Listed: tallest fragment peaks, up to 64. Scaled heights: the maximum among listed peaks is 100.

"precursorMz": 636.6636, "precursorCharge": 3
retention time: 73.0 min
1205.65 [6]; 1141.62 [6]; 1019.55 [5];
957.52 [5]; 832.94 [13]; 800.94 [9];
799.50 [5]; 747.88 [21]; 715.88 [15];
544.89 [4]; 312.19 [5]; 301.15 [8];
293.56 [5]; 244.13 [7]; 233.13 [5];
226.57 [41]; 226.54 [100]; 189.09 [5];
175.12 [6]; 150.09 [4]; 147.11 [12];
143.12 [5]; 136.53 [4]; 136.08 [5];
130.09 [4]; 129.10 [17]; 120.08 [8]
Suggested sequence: SGVGISAMSVLRPDLM(+15.99)MK, probability 40% or SGVGISAMSVLRPDLMM(+15.99)K, probability 40% or SGVGISAM(+15.99)SVLRPDLMMK, probability 10%
Fragment annotation, assuming the first: y1-H2O (129.10); y1-NH3 (130.09); y1 (147.11); b3 (244.13); b4 (301.15); y13-CH4SO^2 (715.88); y13^2 (747.88); y15-CH4SO^2 (800.94); y15^2 (832.94); y8 (1019.55); b12-NH3 (1141.62); y10 (1205.65)

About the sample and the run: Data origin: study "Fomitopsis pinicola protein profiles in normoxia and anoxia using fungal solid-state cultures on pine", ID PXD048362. Origin (species): Fomitopsis pinicola. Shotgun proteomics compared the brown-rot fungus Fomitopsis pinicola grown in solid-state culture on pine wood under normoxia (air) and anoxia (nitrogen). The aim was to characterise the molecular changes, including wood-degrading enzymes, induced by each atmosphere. The proteins were cleaved with trypsin. The measurements were made on Orbitrap Exploris 480.